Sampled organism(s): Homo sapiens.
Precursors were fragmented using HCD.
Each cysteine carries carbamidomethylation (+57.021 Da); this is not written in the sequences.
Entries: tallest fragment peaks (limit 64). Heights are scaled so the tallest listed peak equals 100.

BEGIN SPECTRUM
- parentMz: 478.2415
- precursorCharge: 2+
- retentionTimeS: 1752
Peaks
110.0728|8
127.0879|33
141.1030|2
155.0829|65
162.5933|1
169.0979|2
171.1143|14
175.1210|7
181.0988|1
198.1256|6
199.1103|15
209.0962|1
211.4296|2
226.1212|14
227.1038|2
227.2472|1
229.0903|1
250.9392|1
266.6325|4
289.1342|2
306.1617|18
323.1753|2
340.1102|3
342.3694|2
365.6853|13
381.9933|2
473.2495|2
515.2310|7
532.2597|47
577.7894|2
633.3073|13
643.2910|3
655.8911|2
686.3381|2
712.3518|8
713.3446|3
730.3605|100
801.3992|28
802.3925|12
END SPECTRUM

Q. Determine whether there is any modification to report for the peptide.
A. No modifications to list.

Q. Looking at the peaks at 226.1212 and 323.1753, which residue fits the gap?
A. Measured gap 97.0541 versus residue mass 97.0528: a match to proline (P).

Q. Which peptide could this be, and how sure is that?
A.
#1 GPAPTPEMR 99%

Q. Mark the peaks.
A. y6 (730.36), b2 (155.08), y4 (532.26), a2 (127.09), y7 (801.40), y2 (306.16), int(PT) (199.11), int(PT-CO) (171.11), b3 (226.12), y6²⁺ (365.69), y5 (633.31), y6-H2O (712.35), y1 (175.12), y4-NH3 (515.23), a3 (198.13), y4²⁺ (266.63), y2-NH3 (289.13), int(PA) (169.10), b4 (323.18), int(PA-CO) (141.10), int(PE) (227.10), int(PT-H2O) (181.10)

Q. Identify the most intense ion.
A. The ion at m/z 730.3605 is y6, corresponding to the last 6 residues (PTPEMR), charge 1+.

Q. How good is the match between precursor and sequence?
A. The calculated m/z comes out at 478.2369, for an error of +9.6 ppm.